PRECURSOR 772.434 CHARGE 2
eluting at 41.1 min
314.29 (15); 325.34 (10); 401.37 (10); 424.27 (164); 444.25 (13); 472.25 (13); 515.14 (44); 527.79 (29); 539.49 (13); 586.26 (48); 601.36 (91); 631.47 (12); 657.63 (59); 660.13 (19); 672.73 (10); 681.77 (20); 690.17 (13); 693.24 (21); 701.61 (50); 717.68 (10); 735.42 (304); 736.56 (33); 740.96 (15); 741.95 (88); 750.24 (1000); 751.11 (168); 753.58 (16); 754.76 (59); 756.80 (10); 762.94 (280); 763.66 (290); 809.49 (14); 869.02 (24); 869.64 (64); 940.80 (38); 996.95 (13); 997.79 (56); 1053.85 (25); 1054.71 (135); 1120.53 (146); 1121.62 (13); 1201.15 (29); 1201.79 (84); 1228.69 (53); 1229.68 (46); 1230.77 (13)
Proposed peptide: AASIFGGAK[+6.0201]PVDTAAR[+6.0201]
Est. probability: 0.99
Elemental formula: C55[13C]12H110N20O21
Monoisotopic mass: 1542.8557 Da
Matched intensity: 44%
Backbone bonds with an ion: 8 of 15
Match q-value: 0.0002
Observed mass: 1542.853 Da
Order taken from the database: S3-I4, P10-D12, T13-R16
Annotation: 424.27 y4, 735.42 y7 +PVD, 869.64 y8 +K[+6.0201], 940.80 y9 +A, 997.79 y10 +G, 1054.71 y11 +G, 527.79 y11^2, 1201.79 y12 +F, 601.36 y12^2, 701.61 y14^2 +SI, 1120.53 b12, 586.26 b7-18, 657.63 b8-18, 763.66 precursor-18^2, 736.56 y7+i, 1121.62 b12+i

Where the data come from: Organism(s): Mus musculus. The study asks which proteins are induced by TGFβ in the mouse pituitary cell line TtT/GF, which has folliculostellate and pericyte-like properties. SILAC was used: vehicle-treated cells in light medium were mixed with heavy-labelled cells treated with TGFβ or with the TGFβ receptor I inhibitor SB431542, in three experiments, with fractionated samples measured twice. Sample details: strain: TtT/GF; material: cultured cells; silac mix: vehicle (light) and SB431542 TGFβ receptor I inhibitor (heavy); fraction: fraction 13. Enzyme used for proteolysis: trypsin. The measurements were made on LTQ Orbitrap. Fragments were measured at unit resolution, so match them within 0.5 m/z.